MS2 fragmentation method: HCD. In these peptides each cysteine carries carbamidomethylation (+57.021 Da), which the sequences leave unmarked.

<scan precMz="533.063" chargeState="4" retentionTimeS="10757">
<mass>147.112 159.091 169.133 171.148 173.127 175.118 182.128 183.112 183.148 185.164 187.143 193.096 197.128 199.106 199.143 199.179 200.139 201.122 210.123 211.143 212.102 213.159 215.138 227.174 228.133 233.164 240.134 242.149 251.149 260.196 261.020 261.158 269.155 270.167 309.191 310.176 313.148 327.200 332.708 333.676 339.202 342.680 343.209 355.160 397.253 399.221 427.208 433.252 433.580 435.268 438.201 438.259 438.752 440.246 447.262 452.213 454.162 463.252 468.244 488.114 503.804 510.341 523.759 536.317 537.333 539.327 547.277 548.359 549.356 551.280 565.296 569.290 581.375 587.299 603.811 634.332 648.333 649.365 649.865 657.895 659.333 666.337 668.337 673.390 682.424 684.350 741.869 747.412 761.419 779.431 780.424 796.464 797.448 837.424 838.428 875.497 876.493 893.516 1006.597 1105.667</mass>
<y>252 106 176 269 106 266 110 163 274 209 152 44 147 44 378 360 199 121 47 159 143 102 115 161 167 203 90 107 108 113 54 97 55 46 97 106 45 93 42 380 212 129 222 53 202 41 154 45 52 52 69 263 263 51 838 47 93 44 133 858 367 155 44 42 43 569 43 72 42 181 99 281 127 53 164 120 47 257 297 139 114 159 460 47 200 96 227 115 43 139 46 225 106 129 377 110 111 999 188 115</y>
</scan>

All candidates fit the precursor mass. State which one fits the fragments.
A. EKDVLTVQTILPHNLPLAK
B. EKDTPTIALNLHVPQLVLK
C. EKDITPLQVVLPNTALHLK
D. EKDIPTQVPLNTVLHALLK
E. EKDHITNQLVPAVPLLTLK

Answer C: EKDITPLQVVLPNTALHLK. Number of matched b and y ions: 1 for A, 2 for B, 18 for C, 6 for D and 2 for E.

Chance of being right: 99%
Ions assigned:
- y1 +K, 147.112
- y2 +L, 260.196
- y3 +H, 397.253
- y4 +L, 510.341
- y5 +A, 581.375
- y6 +T, 682.424
- y7 +N, 796.464
- y8 +P, 893.516
- y8++, 447.262
- y9 +L, 1006.597
- y9++, 503.804
- y10 +V, 1105.667
- b5, 587.299
- b6 +P, 684.350
- b6++, 342.680
- b7 +L, 797.448
- b7++, 399.221
- b8++ +Q, 463.252
- y6-H2O++, 332.708
- y8-H2O, 875.497
- y8-NH3, 876.493
- y8-H2O++, 438.259
- y8-NH3++, 438.752
- y12-H2O++, 657.895
- b2-H2O, 240.134
- b3-H2O, 355.160
- b4-H2O, 468.244
- b5-H2O, 569.290
- b6-H2O, 666.337
- b6-H2O++, 333.676
- b7-H2O, 779.431
- PNT internal, 313.148
- QVV internal, 327.200
- PLQ internal, 339.202
- ALHL internal, 435.268
- TPLQ internal, 440.246
- PLQVV internal, 537.333
- PNTALH internal, 634.332